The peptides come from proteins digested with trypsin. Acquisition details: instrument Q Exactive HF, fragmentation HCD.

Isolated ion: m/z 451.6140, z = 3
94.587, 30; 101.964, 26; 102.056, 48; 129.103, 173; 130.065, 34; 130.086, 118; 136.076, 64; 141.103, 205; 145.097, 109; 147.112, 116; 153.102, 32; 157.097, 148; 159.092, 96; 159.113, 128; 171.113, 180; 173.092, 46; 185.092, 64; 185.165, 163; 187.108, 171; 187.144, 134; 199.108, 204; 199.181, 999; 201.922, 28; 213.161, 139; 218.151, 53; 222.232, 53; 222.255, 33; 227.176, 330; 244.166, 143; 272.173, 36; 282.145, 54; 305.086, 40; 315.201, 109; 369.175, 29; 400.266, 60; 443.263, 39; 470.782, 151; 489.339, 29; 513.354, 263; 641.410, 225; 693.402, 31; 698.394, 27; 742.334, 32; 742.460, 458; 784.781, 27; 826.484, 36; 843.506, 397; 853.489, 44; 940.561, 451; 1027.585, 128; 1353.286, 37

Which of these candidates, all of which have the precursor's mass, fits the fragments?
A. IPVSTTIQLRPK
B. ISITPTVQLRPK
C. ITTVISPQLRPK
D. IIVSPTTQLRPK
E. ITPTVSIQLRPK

D, i.e. IIVSPTTQLRPK. Per candidate, the matched b and y ions number 5 for A, 5 for B, 5 for C, 11 for D and 5 for E.

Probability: 99%
Fragment annotation:
y1-H2O	129.10
y1-NH3	130.09
y1	147.11
int. SP-CO	157.10
int. VS-CO	159.11
int. PT-CO	171.11
int. SP	185.09
int. IV-CO	185.17
int. VS	187.11
int. PT	199.11
a2	199.18
int. IV	213.16
b2	227.18
y2	244.17
y3	400.27
y8(2+)	470.78
y4	513.35
y5	641.41
y6	742.46
y7-NH3	826.48
y7	843.51
y8	940.56
y9	1027.59